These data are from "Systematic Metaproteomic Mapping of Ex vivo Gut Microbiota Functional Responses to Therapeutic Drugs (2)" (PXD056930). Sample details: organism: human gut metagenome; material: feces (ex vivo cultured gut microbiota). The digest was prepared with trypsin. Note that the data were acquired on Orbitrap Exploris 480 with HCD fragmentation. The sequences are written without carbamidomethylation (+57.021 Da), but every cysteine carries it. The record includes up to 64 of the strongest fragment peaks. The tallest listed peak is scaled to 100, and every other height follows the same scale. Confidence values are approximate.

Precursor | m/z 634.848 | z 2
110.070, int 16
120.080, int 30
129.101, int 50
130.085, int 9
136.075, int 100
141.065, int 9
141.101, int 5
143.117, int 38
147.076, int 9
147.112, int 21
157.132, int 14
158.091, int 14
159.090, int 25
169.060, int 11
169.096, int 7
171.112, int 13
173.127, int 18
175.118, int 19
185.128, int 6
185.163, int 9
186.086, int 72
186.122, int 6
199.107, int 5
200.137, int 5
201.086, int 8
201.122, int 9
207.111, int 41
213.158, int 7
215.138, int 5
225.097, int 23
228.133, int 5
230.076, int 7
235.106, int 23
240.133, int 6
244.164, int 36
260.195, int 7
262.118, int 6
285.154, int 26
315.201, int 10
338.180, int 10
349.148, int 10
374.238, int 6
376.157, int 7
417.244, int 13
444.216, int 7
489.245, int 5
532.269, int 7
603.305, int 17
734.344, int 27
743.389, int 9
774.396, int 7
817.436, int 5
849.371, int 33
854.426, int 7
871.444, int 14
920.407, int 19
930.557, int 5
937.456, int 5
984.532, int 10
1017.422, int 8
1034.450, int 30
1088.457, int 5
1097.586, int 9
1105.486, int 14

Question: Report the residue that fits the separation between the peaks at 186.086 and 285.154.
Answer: The gap amounts to 99.068; the matching residue is valine (V) at residue mass 99.068.

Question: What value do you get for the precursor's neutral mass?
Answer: 1267.681 Da, from (m/z − 1.00728) × 2.

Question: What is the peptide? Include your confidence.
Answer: ANVIQAEAEVPK
Confidence in the match: high

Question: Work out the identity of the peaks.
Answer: 147.11 [y1] | 244.16 [y2] | 743.39 [y7] | 871.44 [y8] | 984.53 [y9] | 186.09 [b2] | 285.15 [b3] | 129.10 [y1-H2O] | 130.09 [y1-NH3] | 854.43 [y8-NH3] | 169.06 [b2-NH3] | 158.09 [a2]
Likely also present: YANADMADLER [z=2] - 175.12 [y1] | 235.11 [b2] | 349.15 [b3] | 417.24 [y3] | 532.27 [y4] | 603.31 [y5] | 734.34 [y6] | 849.37 [y7] | 920.41 [y8] | 1034.45 [y9] | 1105.49 [y10]